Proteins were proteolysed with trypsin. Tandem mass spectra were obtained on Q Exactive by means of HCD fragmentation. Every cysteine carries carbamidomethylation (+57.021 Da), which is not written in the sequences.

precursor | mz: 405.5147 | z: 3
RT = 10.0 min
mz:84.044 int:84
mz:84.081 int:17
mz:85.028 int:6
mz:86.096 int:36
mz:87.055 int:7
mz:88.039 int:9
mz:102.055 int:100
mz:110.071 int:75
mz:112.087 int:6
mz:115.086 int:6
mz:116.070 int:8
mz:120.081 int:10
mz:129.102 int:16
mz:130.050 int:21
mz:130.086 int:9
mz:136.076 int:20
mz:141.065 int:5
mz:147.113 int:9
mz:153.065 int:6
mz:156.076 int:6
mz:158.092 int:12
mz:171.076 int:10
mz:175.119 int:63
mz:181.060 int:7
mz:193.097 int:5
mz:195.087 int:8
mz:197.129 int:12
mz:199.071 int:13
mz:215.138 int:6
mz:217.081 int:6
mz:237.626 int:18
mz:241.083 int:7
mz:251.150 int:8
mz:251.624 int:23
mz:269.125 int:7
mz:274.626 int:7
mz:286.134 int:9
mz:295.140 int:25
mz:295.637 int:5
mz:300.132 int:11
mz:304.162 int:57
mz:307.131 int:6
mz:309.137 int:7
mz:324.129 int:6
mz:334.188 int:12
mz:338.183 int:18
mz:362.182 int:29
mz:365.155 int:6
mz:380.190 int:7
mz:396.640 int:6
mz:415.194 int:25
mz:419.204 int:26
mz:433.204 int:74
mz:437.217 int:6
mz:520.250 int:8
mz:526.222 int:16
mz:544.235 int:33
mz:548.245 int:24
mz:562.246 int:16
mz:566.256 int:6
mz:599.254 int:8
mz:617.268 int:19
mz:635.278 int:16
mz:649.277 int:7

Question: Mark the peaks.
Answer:
84.044 → E-H2O immonium
86.096 → L/I immonium
102.055 → a1+
110.071 → H immonium
112.087 → R-NH3 immonium
158.092 → y1-NH3+
175.119 → y1+
195.087 → HG internal
199.071 → ES-H2O internal
215.138 → a2+
217.081 → ES internal
251.150 → LH internal
274.626 → b5-H2O++
304.162 → y2+
324.129 → HGE internal
362.182 → b3-H2O+
380.190 → b3+
415.194 → y3-H2O+
419.204 → b4-H2O+
433.204 → y3+
437.217 → b4+
544.235 → y4-H2O+
548.245 → b5-H2O+
562.246 → y4+
566.256 → b5+
635.278 → b6-H2O+
649.277 → y5+

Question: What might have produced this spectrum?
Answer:
1) ELHGESEEER (0.99)

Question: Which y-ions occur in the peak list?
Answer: y1, y2, y3, y4 and y5.

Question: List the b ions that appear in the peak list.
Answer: b3, b4 and b5.

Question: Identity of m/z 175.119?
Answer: Ion: y1+. m/z: 175.119. Corresponds to the last residue (R), charge 1+.